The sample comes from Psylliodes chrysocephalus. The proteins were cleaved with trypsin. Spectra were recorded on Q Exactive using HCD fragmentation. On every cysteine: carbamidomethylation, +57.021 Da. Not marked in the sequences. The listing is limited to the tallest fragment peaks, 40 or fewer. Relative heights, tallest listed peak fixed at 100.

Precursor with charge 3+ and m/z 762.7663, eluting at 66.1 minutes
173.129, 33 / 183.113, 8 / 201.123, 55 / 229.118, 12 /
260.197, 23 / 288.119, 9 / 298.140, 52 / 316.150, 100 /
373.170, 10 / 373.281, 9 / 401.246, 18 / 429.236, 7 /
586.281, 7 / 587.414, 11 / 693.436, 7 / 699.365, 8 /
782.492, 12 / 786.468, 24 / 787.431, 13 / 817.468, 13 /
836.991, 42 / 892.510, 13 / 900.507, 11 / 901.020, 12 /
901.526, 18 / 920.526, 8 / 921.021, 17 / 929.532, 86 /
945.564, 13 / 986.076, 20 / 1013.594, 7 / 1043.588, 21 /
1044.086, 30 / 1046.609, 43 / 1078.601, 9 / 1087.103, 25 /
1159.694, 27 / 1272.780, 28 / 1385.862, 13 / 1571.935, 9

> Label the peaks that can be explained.
260.20 y2 | 373.28 y3 | 587.41 y5 | 817.47 y7 | 945.56 y8 | 1046.61 y9 | 1159.69 y10 | 1272.78 y11 | 1385.86 y12 | 693.44 y12^2+ | 1571.94 y14 | 786.47 y14^2+ | 836.99 y15^2+ | 901.02 y16^2+ | 929.53 y17^2+ | 986.08 y18^2+ | 1043.59 y19^2+ | 1087.10 y20^2+ | 201.12 b2 | 316.15 b3 | 429.24 b4 | 892.51 y16-17^2+ | 920.53 y17-18^2+ | 921.02 y17-17^2+ | 183.11 b2-18 | 298.14 b3-18 | 173.13 a2 | 229.12 internal-DL | 288.12 internal-TGE | 373.17 internal-SDLG | 901.53 y16^2+ isotope | 1044.09 y19^2+ isotope

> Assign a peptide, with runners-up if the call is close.
LSDLGQTGEILITKDDTLLLK
Probability: 99%